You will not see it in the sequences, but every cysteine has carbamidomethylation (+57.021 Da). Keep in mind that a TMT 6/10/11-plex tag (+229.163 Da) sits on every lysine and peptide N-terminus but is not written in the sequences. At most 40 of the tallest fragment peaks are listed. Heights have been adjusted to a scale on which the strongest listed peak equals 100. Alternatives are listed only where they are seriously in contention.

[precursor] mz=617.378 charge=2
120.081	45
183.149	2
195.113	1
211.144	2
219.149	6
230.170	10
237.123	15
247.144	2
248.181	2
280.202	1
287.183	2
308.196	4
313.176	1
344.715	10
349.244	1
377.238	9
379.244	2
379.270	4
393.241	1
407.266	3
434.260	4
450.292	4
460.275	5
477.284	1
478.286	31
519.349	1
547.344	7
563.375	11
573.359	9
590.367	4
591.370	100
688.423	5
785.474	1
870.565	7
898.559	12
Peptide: FTLPPLVFA (very strong)
PTMs: only the fixed ones
Molecular formula: C60[13C]4H97N10[15N]O13
Monoisotopic mass: 1232.7372 Da
Explained intensity: 87%
Bonds covered: 7 of 8
Taxon: Homo sapiens
Measured neutral mass: 1232.741 Da
Termini: one end was not made by the enzyme
Fragment assignments: 120.08 = F immonium, 183.15 = internal-LP-CO, 195.11 = internal-PP, 211.14 = internal-LP, 219.15 = internal-VF-CO, 230.17 = cleaved tag, 237.12 = y(2), 247.14 = internal-VF, 308.20 = internal-LPP, 349.24 = a(1), 377.24 = b(1), 407.27 = internal-PPLV, 450.29 = a(2), 460.28 = b(2)-H2O, 478.29 = b(2), 563.38 = a(3), 573.36 = b(3)-H2O, 591.37 = b(3), 688.42 = b(4), 785.47 = b(5), 870.57 = a(6), 898.56 = b(6)

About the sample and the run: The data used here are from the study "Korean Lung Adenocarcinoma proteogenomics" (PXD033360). Organism of origin: Homo sapiens. Proteins were digested with trypsin. For these measurements the instrument was Q Exactive and fragmentation was done by HCD.